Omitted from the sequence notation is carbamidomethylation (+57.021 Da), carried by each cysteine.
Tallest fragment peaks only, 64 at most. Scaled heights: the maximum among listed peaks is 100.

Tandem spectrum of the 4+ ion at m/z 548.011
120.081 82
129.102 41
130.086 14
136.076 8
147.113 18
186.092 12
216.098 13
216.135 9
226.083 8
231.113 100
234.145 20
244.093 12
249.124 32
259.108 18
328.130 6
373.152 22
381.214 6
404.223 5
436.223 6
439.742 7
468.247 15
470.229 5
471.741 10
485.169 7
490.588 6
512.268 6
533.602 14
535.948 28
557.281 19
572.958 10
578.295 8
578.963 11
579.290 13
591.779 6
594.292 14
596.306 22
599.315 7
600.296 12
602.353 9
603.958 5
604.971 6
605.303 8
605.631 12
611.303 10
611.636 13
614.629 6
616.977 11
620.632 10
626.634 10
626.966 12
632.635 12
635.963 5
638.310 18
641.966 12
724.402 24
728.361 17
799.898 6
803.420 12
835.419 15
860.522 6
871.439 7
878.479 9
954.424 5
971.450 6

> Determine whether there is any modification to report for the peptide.
Yes, the peptide bears oxidation on M12.

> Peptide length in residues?
The peptide is 18 residues long.

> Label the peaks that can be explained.
120.08 [imm(F)] | 129.10 [y1-H2O+] | 130.09 [y1-NH3+] | 147.11 [y1+] | 216.10 [QS internal] | 216.14 [y2-H2O+] | 226.08 [NE-H2O internal] | 234.15 [y2+] | 244.09 [NE internal] | 249.12 [a2+] | 259.11 [b2-H2O+] | 373.15 [b3-H2O+] | 381.21 [y3+] | 404.22 [y7-CH4SO++] | 436.22 [y7++] | 439.74 [y8-CH4SO++] | 468.25 [y4+] | 471.74 [y8++] | 490.59 [y12+++] | 533.60 [y13+++] | 557.28 [y14+++] | 578.30 [y5-H2O+] | 591.78 [y10-H2O++] | 596.31 [y5+] | 600.30 [y15+++] | 638.31 [y16+++] | 724.40 [y6+] | 799.90 [y13++] | 803.42 [y14-CH4SO++] | 835.42 [y14++] | 871.44 [y7+] | 878.48 [y8-CH4SO+]

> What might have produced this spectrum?
EFNEAERLEEAM[+15.9949]KQSFSK [very strong]

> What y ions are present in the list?
y1, y2, y3, y4, y5, y6, y7, y8, y12, y13, y14, y15 and y16.

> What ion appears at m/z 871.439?
It is y7+ at m/z 871.439: the last 7 residues (MKQSFSK), charge 1+.